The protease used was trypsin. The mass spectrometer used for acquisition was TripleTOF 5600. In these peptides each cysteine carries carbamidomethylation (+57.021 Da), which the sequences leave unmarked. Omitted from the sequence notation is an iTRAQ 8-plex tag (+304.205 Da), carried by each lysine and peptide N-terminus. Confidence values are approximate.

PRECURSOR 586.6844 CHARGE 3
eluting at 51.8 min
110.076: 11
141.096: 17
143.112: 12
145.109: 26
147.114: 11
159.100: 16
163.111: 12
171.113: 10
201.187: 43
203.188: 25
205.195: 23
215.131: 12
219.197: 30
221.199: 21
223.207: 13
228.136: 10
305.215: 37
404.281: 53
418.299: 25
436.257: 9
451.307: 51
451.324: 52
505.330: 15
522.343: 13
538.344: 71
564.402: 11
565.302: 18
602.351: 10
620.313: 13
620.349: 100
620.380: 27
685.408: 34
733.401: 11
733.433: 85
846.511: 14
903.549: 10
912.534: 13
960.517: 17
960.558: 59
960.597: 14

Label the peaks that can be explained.
ion	m/z
b3	620.349
b4	733.433
y2	538.344
b7	960.558
b1	404.281
y1	451.324
y3	685.408
b2	505.330
b5	846.511
y6	912.534
b3-H2O	602.351
internal-LG	171.113
b6	903.549

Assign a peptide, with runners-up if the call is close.
VTDLLGGLFSK
Est. probability: 99%

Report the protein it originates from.
Mitochondrial import inner membrane translocase subunit TIM44 (TIMM44, A0ABI8AM27), residues 320 to 330.